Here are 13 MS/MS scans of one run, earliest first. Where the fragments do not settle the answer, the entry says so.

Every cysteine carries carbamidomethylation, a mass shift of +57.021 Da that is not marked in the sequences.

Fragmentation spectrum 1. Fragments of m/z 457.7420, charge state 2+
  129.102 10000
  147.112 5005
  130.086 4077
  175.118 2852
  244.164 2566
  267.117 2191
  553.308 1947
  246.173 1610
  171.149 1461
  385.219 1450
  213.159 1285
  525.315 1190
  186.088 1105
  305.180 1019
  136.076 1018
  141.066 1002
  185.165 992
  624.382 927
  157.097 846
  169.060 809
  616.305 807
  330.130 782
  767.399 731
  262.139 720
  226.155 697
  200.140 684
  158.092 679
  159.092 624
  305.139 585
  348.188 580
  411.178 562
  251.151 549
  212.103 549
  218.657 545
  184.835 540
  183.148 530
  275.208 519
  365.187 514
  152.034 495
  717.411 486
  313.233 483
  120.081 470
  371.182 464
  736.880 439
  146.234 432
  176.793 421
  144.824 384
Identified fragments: none made
Leading candidate: none found

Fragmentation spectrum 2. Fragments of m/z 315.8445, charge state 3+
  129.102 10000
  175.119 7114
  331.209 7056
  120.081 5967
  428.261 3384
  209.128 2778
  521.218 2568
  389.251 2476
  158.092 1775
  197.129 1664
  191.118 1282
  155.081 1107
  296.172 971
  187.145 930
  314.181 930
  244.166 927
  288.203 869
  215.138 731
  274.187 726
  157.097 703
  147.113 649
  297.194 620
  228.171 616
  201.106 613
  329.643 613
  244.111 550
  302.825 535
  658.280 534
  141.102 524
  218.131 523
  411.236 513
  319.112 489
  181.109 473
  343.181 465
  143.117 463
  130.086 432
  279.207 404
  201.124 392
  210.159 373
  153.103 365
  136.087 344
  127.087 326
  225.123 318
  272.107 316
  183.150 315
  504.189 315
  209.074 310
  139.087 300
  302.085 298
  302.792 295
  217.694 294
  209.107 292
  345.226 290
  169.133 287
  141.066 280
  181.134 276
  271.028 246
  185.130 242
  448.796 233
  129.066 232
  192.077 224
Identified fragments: none made
Leading candidate: none found

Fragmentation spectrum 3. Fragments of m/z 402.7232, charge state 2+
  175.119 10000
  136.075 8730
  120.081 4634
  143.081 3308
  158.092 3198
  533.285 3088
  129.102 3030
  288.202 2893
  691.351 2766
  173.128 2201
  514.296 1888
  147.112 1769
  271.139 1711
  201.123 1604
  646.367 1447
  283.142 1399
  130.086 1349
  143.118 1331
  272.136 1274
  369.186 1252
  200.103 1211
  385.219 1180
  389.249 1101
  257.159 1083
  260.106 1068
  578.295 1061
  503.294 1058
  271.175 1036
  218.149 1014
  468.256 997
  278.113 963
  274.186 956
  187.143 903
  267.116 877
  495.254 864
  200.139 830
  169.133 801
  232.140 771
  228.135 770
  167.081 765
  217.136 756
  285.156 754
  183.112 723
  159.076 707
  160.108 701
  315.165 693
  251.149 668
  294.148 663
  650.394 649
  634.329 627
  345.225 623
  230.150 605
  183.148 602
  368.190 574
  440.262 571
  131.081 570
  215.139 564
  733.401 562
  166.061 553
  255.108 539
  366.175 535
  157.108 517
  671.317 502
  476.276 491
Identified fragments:
131.08,a2
157.11,y1-H2O
158.09,y1-NH3
159.08,b2
175.12,y1
257.16,y2-NH3
274.19,y2
385.22,y3-NH3
533.29,y4
646.37,y5
733.40,y6
Leading candidate: ASLMQVR
How sure: 80%

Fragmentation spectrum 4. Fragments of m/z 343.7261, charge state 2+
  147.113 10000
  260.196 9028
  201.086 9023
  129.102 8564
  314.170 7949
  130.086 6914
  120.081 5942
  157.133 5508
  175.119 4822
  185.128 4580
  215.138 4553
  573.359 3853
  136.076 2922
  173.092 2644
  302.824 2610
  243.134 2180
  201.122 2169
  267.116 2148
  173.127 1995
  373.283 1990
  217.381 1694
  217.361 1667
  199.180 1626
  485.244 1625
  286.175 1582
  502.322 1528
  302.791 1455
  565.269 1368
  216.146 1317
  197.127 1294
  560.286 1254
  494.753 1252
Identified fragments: none made
Leading candidate: no reliable match

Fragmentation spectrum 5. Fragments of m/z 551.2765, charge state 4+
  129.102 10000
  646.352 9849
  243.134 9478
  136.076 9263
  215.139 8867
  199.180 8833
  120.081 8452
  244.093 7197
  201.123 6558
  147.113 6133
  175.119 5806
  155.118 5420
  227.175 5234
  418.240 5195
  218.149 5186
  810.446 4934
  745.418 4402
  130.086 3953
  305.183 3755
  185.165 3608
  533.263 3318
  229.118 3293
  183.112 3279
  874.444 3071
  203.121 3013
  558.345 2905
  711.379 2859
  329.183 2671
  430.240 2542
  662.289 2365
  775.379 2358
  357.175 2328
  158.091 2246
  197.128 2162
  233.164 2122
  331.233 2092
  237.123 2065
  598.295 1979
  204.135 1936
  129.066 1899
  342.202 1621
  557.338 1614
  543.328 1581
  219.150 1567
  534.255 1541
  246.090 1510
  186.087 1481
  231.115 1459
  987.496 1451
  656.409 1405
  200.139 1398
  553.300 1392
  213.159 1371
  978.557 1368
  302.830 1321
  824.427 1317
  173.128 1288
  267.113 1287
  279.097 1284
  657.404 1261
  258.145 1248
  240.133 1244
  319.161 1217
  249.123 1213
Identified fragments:
129.10,y1-H2O
130.09,y1-NH3
136.08,imm Y
147.11,y1
200.14,y2-H2O
201.12,y2-NH3
215.14,a2
218.15,y2
243.13,b2
331.23,y3
342.20,b3
978.56,y9
Leading candidate: IEVMNANEGEHGGYKEIIAK
How sure: 90%
Probably mixed in: AGDLVIDGSVR [z=2] - b2 129.07, y1 175.12, b3 244.09, b4 357.18, y4 418.24, y5 533.26, y6 646.35, y7 745.42

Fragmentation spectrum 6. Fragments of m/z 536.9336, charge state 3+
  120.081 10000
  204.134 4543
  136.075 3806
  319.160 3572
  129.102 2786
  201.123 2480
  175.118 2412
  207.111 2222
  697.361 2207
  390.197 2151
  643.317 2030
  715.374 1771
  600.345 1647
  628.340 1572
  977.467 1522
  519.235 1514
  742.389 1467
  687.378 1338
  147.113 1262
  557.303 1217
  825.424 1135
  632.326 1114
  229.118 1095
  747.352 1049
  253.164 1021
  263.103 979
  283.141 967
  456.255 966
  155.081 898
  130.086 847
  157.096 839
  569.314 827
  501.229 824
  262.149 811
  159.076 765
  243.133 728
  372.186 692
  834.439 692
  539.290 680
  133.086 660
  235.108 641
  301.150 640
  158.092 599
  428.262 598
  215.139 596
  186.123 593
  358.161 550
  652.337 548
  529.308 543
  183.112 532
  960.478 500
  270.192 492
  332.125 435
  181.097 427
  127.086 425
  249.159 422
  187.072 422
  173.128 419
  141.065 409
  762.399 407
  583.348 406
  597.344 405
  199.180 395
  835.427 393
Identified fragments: none made
Leading candidate: no confident match

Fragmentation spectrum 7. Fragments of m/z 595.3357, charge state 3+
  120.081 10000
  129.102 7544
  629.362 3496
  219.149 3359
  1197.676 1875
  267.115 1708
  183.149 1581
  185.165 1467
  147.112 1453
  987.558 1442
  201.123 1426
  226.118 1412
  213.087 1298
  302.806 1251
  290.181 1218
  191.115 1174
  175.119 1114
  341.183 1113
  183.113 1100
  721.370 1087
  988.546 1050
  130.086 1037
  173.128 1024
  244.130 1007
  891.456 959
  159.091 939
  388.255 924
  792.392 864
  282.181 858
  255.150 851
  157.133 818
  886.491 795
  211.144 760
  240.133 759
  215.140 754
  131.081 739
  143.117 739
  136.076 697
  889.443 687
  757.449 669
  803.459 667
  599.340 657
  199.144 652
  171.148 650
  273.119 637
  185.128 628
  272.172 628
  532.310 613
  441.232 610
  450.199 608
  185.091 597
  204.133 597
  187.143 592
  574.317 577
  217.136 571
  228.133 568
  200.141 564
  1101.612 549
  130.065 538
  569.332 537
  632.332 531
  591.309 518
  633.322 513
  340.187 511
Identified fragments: none made
Leading candidate: unassigned

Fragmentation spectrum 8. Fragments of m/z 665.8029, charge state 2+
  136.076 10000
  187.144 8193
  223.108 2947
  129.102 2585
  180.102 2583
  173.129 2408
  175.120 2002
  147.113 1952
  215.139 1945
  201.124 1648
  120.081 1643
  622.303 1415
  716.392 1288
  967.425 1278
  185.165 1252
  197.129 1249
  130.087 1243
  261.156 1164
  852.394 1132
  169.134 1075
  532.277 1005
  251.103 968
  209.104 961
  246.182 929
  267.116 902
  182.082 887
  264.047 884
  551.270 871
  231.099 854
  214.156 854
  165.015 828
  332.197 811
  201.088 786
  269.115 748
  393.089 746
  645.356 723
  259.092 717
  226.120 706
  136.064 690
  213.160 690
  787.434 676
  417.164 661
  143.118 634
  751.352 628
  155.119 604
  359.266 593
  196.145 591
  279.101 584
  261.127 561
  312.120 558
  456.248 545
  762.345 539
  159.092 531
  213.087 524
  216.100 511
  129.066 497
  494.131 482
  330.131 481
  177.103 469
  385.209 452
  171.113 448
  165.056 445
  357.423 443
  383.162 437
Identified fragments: none made
Leading candidate: unknown

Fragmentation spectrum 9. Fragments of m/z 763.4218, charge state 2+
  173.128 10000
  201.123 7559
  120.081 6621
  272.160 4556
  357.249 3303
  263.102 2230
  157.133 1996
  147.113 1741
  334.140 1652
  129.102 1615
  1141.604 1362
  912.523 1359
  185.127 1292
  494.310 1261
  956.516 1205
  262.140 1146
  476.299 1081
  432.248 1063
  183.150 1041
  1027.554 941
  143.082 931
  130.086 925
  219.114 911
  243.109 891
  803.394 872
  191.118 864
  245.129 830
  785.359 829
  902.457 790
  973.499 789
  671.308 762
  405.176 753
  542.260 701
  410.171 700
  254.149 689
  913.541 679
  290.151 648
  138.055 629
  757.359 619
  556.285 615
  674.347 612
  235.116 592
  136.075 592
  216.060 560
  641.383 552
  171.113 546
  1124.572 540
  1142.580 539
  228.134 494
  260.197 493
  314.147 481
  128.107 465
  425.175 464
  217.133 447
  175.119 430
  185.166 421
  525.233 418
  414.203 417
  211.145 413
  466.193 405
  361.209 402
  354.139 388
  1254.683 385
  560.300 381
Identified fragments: none made
Leading candidate: no peptide assigned
Some peaks fit a peptide that may have been co-isolated: AAFDFAVENQAVDK [z=2] - b2 143.08, y1 147.11, y2 262.14, b3 290.15, y3 361.21, b4 405.18, y4 432.25, y5 560.30, y6 674.35, y7 803.39, y8 902.46, y9 973.50

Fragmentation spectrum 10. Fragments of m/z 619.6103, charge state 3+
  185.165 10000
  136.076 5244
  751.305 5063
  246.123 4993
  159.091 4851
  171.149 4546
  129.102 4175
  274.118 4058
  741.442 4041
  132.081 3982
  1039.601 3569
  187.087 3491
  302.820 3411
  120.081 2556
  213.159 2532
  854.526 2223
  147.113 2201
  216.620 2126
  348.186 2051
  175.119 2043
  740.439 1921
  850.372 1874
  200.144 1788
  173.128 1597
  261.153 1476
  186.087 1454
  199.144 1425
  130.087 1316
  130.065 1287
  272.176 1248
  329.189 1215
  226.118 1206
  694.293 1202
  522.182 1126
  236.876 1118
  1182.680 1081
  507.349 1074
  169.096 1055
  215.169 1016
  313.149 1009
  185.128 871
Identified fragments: none made
Leading candidate: no confident match

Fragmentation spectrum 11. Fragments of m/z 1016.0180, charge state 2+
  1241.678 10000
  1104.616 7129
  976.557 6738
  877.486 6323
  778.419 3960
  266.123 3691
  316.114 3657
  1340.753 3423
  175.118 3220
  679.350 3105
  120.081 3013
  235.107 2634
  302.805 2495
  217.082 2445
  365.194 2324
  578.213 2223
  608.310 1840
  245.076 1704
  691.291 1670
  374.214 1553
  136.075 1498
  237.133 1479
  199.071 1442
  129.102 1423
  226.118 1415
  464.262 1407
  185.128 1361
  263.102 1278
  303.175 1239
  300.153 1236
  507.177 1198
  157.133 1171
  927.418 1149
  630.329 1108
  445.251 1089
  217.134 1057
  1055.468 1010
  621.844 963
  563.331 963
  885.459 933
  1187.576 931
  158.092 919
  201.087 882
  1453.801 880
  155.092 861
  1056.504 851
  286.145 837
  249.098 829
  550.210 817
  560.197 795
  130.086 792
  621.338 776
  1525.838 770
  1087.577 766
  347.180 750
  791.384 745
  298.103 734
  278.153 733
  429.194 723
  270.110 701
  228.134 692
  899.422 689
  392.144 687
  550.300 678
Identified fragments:
120.08,imm F
136.08,imm Y
157.13,int AL-CO
158.09,y1-NH3
175.12,y1
185.13,int AL
201.09,int EA
228.13,int QV
235.11,a2
237.13,int VH
263.10,b2
266.12,int HQ
303.18,y3
365.19,int VHQ
374.21,y4
445.25,y5
464.26,int VHQV
560.20,b5-NH3
608.31,y6
621.34,y12 2+
621.84,y12 2+ 13C
679.35,y7
778.42,y8
877.49,y9
976.56,y10
1087.58,y11-NH3
1104.62,y11
1241.68,y12
1340.75,y13
Leading candidate: DFNEALVHQVVVAYAAGAR isolated at M+1
How sure: 90%

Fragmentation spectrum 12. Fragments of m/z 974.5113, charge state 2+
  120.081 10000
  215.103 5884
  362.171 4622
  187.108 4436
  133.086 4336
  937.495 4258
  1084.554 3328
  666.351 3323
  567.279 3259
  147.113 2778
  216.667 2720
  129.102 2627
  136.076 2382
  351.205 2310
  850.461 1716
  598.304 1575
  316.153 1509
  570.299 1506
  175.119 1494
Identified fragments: none made
Leading candidate: no reliable match

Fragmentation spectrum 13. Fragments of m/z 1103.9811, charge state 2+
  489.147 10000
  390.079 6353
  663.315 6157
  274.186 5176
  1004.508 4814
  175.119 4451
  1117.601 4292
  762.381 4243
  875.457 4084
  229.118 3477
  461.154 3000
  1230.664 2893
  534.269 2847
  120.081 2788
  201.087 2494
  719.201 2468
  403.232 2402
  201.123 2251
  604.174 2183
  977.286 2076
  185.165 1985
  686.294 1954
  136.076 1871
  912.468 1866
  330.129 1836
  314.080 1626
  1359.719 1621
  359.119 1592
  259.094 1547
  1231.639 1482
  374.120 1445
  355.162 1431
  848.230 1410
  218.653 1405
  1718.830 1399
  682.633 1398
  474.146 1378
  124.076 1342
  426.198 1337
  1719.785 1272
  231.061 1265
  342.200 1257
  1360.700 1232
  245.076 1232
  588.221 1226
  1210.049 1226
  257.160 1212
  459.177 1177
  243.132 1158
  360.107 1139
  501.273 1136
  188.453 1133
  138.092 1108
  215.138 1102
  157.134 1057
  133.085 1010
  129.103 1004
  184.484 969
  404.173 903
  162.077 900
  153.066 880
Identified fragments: none made
Leading candidate: no reliable match

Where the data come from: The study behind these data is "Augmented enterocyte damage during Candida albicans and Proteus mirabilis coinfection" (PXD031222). The study covers Candida albicans and Proteus mirabilis HI4320. The peptides come from proteins digested with trypsin. Instrument: Q Exactive HF.